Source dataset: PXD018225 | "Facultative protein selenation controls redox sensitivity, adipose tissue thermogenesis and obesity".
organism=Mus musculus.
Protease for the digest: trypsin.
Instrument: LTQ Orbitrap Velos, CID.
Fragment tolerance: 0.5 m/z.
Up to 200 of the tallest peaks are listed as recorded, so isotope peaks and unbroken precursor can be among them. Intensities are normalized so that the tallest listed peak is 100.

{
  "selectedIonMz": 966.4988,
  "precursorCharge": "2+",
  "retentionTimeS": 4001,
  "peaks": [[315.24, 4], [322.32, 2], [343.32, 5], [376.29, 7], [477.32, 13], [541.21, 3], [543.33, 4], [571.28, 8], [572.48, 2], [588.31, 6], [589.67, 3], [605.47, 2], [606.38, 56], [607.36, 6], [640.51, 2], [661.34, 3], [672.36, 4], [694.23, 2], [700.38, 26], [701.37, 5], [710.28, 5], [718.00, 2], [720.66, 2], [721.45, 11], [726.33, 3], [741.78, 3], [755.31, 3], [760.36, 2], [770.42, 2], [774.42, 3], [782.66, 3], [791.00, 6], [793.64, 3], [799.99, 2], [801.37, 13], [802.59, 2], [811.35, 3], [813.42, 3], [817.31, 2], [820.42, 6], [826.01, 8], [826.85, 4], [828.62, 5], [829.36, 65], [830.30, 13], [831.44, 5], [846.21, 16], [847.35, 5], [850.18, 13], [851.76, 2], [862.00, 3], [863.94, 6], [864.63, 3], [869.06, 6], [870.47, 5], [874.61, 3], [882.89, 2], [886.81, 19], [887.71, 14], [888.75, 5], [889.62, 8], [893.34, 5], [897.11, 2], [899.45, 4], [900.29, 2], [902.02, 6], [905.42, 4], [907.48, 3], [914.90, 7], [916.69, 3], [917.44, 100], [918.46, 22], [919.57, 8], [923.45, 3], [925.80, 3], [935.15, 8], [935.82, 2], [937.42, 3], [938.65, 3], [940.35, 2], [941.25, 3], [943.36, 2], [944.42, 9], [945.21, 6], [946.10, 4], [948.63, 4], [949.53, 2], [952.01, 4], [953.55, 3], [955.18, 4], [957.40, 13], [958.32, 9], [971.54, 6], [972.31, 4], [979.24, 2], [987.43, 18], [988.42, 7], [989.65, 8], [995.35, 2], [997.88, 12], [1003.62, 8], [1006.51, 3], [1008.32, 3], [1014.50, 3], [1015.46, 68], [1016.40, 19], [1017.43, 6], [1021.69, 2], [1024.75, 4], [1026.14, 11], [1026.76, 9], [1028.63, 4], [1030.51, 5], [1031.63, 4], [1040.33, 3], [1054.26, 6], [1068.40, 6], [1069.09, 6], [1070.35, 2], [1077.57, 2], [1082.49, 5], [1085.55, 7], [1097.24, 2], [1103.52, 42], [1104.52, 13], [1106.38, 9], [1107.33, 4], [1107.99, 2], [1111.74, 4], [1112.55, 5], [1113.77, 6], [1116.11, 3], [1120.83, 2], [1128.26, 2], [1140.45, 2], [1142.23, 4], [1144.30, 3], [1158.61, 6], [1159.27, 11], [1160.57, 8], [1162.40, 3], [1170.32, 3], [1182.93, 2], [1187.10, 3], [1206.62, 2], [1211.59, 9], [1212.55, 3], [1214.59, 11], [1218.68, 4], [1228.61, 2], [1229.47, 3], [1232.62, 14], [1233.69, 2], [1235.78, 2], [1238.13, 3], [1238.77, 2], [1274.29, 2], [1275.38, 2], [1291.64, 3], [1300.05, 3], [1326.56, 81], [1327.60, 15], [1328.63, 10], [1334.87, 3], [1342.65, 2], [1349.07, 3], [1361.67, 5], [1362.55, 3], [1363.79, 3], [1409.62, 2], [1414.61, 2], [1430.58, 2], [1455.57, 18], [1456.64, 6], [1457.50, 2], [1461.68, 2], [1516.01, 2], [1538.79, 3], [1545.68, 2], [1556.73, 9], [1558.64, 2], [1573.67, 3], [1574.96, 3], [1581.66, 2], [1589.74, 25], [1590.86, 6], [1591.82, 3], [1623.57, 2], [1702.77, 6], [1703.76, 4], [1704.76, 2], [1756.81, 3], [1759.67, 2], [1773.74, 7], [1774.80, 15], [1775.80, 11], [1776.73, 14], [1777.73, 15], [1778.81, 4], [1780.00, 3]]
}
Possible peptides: {"(+229.16)-LC(+125.05)EEWPVDETK(+229.16)": "99%"}
Modified residues: a TMT 6/10/11-plex tag on the N-terminus, N-ethylmaleimide on C2 and a TMT 6/10/11-plex tag on K11
Molecular formula: C81[13C]8H136N16[15N]2O27S
Precursor error: +4.1 ppm
Share of listed intensity explained: 53%
Cleavages seen: 10 of 10
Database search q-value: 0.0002
From protein: Ubiquinol-cytochrome c reductase complex assembly factor 2 (Uqcc2, Q9CQY6)
Location: 12-22
Taxon: Mus musculus
Measured neutral mass: 1930.983 Da
Explained peaks:
ion	m/z
a1	315.24
b1	343.32
y1	376.29
y2	477.32
a2	543.33
b2	571.28
y3-H2O	588.31
y3	606.38
y3 13C	607.36
a3	672.36
b3	700.38
b3 13C	701.37
y4	721.45
a4	801.37
b4-H2O	811.35
y5	820.42
b4	829.36
b4 13C	830.30
y6-H2O	899.45
y6-H2O 13C	900.29
y6	917.44
y6 13C	918.46
parent-H2O++	957.40
a5	987.43
b5	1015.46
b5 13C	1016.40
y7-H2O	1085.55
y7	1103.52
y7 13C	1104.52
b6	1112.55
b7	1211.59
b7 13C	1212.55
y8-H2O	1214.59
y8	1232.62
y8 13C	1233.69
b8	1326.56
b8 13C	1327.60
y9	1361.67
y9 13C	1362.55
b9	1455.57
b9 13C	1456.64
b10	1556.73
y10	1589.74
y10 13C	1590.86